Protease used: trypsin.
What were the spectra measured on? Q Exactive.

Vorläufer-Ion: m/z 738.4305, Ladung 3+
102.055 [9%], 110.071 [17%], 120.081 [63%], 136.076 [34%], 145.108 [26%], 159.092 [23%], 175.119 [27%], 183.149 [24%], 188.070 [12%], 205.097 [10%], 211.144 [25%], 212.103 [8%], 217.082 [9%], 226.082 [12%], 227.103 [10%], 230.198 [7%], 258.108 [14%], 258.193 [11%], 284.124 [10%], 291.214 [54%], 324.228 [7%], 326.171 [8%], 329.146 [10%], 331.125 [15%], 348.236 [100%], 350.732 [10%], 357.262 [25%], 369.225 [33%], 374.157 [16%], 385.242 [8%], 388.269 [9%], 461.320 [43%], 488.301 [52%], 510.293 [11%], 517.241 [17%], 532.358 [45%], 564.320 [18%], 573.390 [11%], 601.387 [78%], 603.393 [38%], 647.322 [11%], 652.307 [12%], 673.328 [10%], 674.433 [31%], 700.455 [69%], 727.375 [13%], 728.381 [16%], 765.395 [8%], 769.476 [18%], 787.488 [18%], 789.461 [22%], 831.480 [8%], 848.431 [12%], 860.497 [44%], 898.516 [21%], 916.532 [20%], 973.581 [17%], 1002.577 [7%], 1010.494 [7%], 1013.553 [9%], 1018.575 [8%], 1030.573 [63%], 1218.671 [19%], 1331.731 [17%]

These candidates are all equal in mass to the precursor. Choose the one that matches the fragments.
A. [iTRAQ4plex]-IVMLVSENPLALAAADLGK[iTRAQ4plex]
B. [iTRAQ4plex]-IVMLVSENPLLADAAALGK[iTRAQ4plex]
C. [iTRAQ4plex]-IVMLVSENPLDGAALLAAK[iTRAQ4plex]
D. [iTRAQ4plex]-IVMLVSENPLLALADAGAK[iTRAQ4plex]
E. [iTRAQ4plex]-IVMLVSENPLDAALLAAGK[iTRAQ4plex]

B: [iTRAQ4plex]-IVMLVSENPLLADAAALGK[iTRAQ4plex].

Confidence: 99%
Ions assigned: y1 291.214, y2 348.236, y3 461.320, y4 532.358, y5 603.393, y6 674.433, y7 789.461, y8 860.497, y9 973.581, b1 258.193, b2 357.262, b3 488.301, b4 601.387, b5 700.455, b6 787.488, b7 916.532, b8 1030.573, b6-H2O 769.476, b7-H2O 898.516, b8-NH3 1013.553, a1 230.198, a4 573.390, a8 1002.577, internal-PL-CO 183.149, internal-PL 211.144, internal-NP 212.103, internal-SE 217.082, internal-ADA 258.108, internal-PLL 324.228, internal-ADAA 329.146, internal-SEN 331.125, internal-PLLAD 510.293, E immonium 102.055, whole tag 145.108